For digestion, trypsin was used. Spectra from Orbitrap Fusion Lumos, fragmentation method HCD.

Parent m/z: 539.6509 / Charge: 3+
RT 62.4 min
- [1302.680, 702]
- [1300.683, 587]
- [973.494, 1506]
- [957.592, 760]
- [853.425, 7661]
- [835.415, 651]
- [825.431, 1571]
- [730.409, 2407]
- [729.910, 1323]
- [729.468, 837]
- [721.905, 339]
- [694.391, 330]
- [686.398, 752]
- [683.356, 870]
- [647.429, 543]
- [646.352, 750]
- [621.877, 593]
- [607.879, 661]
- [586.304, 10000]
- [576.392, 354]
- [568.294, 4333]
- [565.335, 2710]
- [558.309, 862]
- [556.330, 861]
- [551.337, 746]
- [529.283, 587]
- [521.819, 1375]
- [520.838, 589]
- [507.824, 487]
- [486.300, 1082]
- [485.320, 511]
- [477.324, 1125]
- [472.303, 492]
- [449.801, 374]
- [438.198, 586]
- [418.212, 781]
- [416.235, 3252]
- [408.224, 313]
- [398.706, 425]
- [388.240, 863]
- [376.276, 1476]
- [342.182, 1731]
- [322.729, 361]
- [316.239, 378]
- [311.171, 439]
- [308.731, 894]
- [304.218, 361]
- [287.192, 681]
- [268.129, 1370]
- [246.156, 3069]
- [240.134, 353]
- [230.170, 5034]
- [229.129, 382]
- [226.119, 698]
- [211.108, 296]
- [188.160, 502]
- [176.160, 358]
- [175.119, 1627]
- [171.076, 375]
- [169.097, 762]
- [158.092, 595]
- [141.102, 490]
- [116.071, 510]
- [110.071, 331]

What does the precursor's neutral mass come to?
1615.931 Da, where the mass equals 3 times (m/z − 1.00728).

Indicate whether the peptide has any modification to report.
Yes, it carries a TMT 6/10/11-plex tag on the N-terminus and a TMT 6/10/11-plex tag on K2.

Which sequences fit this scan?
(+229.16)-GK(+229.16)PTEASLEAR
ID confidence: firm

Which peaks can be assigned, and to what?
158.092	y1-NH3+
175.119	y1+
229.129	y2-NH3+
230.170	tag ion
246.156	y2+
287.192	b1+
322.729	b2++
486.300	b5++
521.819	b6++
556.330	b7-H2O++
565.335	b7++
621.877	b8++
646.352	y6+
686.398	b9++
973.494	y9+

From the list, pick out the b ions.
b1, b2, b5, b6, b7, b8 and b9.